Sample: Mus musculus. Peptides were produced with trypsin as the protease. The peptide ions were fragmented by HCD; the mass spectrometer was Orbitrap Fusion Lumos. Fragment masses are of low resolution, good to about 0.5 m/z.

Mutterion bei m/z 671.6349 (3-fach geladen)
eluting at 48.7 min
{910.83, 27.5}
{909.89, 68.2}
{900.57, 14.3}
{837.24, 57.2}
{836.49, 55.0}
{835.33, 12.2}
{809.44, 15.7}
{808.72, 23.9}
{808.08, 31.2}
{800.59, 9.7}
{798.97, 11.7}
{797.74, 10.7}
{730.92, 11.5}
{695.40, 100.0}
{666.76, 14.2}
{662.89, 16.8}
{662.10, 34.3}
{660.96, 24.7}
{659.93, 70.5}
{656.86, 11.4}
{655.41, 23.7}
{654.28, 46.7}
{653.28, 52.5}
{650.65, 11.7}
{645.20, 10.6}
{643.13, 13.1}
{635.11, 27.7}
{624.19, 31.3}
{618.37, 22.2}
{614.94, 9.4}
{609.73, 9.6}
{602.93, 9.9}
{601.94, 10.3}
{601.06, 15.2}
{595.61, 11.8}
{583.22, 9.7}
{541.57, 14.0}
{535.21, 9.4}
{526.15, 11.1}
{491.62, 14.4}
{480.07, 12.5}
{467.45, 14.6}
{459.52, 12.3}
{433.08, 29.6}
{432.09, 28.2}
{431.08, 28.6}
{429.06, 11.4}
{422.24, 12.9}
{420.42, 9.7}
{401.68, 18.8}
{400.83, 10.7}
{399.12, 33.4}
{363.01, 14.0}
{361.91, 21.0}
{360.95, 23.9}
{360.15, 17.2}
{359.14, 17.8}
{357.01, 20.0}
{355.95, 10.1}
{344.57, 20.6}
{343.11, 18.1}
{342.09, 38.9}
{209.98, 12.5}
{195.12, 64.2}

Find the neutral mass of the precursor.
Take the m/z, subtract 1.00728, multiply what remains by 3, and you get 2011.883 Da.

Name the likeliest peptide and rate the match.
GHFGPGAPGPMGDGDKDSGTR
How sure: 0.99

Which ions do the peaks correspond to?
535.21 -> y5, 835.33 -> y8, 695.40 -> y14++, 808.08 -> y17++, 836.49 -> y18++, 909.89 -> y19++, 195.12 -> b2, 342.09 -> b3, 399.12 -> b4, 624.19 -> b7, 618.37 -> y12++ or b14++, 730.92 -> y15++ or b16-H2O++